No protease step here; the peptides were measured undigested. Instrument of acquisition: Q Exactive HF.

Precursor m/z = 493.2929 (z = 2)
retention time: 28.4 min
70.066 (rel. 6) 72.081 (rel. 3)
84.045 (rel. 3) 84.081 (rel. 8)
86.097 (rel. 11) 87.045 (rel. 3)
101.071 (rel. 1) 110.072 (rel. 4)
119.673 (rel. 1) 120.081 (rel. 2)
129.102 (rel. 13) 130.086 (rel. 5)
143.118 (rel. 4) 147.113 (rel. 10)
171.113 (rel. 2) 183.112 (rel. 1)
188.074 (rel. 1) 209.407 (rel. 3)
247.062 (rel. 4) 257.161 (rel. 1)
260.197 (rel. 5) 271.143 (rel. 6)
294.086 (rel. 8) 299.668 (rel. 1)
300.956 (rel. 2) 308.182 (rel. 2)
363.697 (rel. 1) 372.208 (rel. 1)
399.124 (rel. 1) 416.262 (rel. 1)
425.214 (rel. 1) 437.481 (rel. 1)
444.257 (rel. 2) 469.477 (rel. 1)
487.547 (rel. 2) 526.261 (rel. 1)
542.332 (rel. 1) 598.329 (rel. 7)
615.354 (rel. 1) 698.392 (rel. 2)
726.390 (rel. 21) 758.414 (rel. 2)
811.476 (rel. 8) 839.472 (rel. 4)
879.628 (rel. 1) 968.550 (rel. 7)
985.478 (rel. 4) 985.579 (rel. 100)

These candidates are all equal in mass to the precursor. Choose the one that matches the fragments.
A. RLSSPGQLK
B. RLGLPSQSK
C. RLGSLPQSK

Option A. Matching b and y ions: 9 for A, 2 for B and 2 for C.

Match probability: 95%
Peaks accounted for: parent (985.579); b7 (726.390); y1-H2O (129.102); immonium L/I (86.097); y1 (147.113); a8 (811.476); immonium K-NH3 (84.081); b6 (598.329); immonium P (70.066); y1-NH3 (130.086); y2 (260.197); b8 (839.472); immonium Q-NH3 (84.045); a7 (698.392); b4 (444.257); immonium Q (101.071); y5 (542.332); b7++ (363.697); a4 (416.262); b6++ (299.668)